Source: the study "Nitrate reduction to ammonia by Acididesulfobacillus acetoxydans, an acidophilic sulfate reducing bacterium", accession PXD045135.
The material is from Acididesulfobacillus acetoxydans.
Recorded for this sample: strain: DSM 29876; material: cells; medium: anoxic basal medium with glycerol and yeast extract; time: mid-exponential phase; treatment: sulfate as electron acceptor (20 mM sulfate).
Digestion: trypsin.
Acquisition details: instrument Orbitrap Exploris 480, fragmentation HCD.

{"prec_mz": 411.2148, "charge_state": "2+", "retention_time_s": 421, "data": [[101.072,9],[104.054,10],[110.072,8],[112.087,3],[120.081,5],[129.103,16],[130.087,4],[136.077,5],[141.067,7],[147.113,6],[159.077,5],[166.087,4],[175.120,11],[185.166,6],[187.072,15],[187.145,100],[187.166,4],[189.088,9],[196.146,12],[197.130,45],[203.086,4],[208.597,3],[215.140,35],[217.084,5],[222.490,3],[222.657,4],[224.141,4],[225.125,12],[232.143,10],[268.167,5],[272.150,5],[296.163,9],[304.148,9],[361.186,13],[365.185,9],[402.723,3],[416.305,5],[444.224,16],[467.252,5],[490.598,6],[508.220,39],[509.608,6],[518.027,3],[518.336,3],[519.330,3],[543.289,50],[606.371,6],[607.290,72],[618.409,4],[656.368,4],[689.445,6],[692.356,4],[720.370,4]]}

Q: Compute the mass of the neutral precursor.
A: By the relation M = (m/z − 1.00728) × 2, M is 820.415 Da.

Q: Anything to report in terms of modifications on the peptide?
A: Yes, it bears oxidation on M4.

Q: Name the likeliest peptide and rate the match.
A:
  TLVM[+15.9949]EGR (99%)

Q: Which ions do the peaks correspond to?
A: a2 at 187.145, y5 at 607.290, y5-CH4SO at 543.289, b2-H2O at 197.130, y4 at 508.220, b2 at 215.140, y4-CH4SO at 444.224, int. EG at 187.072, y3 at 361.186, y1 at 175.120, y2 at 232.143, immonium M at 104.054, y5²⁺ at 304.148, y5-CH4SO²⁺ at 272.150, int. EG-CO at 159.077, y6 at 720.370, immonium R-NH3 at 112.087

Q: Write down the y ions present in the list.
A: y1, y2, y3, y4, y5 and y6.

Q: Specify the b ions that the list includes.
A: b2.

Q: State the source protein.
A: 4-hydroxybenzoyl-CoA reductase subunit alpha (DEACI_1597, A0A8S0WN18), residues 2 to 8.

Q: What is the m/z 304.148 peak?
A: Identity of m/z 304.148: y5²⁺ - the last 5 residues (VMEGR), charge 2+.